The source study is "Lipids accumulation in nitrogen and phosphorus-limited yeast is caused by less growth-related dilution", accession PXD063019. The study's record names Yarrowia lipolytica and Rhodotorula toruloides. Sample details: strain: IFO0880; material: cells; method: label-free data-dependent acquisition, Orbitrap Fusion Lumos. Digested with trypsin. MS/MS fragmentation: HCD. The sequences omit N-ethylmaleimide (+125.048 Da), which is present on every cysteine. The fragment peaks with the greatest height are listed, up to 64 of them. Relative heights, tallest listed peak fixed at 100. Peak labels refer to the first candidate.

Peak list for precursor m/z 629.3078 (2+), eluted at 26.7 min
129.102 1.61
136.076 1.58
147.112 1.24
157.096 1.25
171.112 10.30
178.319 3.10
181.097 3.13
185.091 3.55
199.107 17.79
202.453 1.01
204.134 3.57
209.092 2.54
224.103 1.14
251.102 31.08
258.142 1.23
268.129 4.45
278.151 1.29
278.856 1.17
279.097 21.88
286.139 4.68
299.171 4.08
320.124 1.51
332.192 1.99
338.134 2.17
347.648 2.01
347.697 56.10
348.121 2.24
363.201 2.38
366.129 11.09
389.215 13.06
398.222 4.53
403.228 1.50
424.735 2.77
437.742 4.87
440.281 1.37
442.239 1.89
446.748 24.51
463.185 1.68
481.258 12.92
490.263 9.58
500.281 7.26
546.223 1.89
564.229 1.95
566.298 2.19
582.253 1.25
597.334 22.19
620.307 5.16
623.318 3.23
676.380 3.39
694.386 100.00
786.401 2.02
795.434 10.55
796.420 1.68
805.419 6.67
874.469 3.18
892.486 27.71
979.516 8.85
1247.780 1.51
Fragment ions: {"y1 +K": 147.11, "y2 +G": 204.13, "y3 +Q": 332.19, "y4 +A": 403.23, "y5 +P": 500.28, "y6 +P": 597.33, "y6(2+)": 299.17, "y7 +P": 694.39, "y7(2+)": 347.70, "y8 +T": 795.43, "y8(2+)": 398.22, "y9 +P": 892.49, "y9(2+)": 446.75, "y10 +S": 979.52, "y10(2+)": 490.26, "b2 +DY": 279.10, "b3 +S": 366.13, "b4 +P": 463.19, "b5 +T": 564.23, "y1-18": 129.10, "y8-18(2+)": 389.22, "y9-18": 874.47, "y9-18(2+)": 437.74, "y10-18(2+)": 481.26, "b3-18": 348.12, "b5-18": 546.22, "a2": 251.10, "a3": 338.13, "precursor-18(2+)": 620.31, "int. SP-28": 157.10, "int. PT-28": 171.11, "int. PT-18": 181.10, "int. SP": 185.09, "int. PT": 199.11, "int. SPT-18": 268.13, "int. SPT": 286.14, "int. PPPA": 363.20, "Y immonium": 136.08}
Candidates:
- DYSPTPPPAQGK, high, 99%
Modifications: none; Chemical formula: C56H84N14O19; Calculated monoisotopic mass: 1256.6037 Da; Bonds covered: 10 of 11; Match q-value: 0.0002; Measured neutral mass: 1256.601 Da; Order not fixed by the main ion series: D1-Y2